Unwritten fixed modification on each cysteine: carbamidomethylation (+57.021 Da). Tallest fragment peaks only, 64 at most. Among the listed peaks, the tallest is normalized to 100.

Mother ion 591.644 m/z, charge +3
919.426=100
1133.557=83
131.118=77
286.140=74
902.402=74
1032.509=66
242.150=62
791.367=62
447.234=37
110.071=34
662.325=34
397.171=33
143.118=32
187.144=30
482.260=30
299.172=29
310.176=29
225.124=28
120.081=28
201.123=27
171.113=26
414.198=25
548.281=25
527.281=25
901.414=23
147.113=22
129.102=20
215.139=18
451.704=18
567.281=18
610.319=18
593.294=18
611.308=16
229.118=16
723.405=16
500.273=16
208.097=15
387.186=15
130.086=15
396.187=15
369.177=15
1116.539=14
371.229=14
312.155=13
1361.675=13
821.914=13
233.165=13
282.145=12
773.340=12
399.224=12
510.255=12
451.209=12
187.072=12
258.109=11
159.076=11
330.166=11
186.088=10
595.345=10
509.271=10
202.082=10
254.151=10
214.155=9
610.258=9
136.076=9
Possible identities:
#1 IQGLDITIQENTHYK: 0.99
Modifications: none
Elemental formula: C78H125N21O26
Monoisotopic mass: 1771.9105 Da
Share of listed intensity explained: 77%
Precursor neutral mass: 1771.910 Da
Matched peaks: {"imm. H": 110.071, "y1-H2O": 129.102, "y1-NH3": 130.086, "imm. Y": 136.076, "GL-CO internal": 143.118, "y1": 147.113, "GL internal": 171.113, "QG internal": 186.088, "IT-CO internal": 187.144, "LD-CO internal": 201.123, "a2": 214.155, "IT internal": 215.139, "b2-NH3": 225.124, "LD internal": 229.118, "b2": 242.150, "QE internal": 258.109, "b3-NH3": 282.145, "GLD internal": 286.140, "b3": 299.172, "y2": 310.176, "DIT-H2O internal": 312.155, "DIT internal": 330.166, "y6-H2O++": 387.186, "y6++": 396.187, "GLDI internal": 399.224, "QGLD internal": 414.198, "y3": 447.234, "y7-H2O++": 451.209, "y7-NH3++": 451.704, "b5-H2O": 509.271, "b5-NH3": 510.255, "b5": 527.281, "y4": 548.281, "y9++": 567.281, "y5": 662.325, "b7-H2O": 723.405, "y6": 791.367, "y7-H2O": 901.414, "y7-NH3": 902.402, "y7": 919.426, "y8": 1032.509, "y9-NH3": 1116.539, "y9": 1133.557, "y11": 1361.675}

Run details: Digestion: trypsin. Acquired on Orbitrap Exploris 480 with HCD.